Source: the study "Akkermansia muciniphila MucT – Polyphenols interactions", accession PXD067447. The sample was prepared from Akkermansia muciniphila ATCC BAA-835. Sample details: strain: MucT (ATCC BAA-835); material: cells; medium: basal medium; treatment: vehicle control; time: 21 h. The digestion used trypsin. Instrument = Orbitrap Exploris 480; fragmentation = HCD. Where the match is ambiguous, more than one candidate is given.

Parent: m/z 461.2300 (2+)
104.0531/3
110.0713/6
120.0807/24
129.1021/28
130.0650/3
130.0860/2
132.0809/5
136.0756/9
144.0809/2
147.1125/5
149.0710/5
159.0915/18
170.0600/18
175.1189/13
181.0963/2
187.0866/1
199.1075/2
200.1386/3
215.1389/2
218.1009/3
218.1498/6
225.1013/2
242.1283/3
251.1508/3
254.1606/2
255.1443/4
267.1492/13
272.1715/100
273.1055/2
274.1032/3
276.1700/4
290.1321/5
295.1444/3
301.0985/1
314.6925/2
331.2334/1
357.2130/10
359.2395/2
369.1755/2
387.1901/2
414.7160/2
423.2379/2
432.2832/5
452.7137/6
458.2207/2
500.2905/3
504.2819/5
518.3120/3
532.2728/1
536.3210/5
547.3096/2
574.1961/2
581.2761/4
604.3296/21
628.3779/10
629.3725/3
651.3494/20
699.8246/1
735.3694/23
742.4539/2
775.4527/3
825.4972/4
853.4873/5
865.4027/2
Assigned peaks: 147.11 = y1, 218.15 = y2, 331.23 = y3, 432.28 = y4, 547.31 = y5, 604.33 = y6, 735.37 = y7, 129.10 = y1-H2O, 130.09 = y1-NH3, 200.14 = y2-H2O, 290.13 = a2, 452.71 = prec-NH3++, 274.10 = internal-GDT, 387.19 = internal-GDTL, 104.05 = immonium M, 159.09 = immonium W
Rank 1: WMGDTLAK, probability 99%
Mods: none | Calculated mass: 920.4426 Da | Explained intensity: 29% | Protein match: Zinc metalloprotease (Amuc_1558, B2ULJ2) | Position in protein: 349-356
Likely also present: FFKLDPR, charge 2, m/z 461.76; its peaks: 175.12 = y1, 272.17 = y2, 295.14 = b2, 423.24 = b3, 536.32 = b4, 628.38 = y5, 651.35 = b5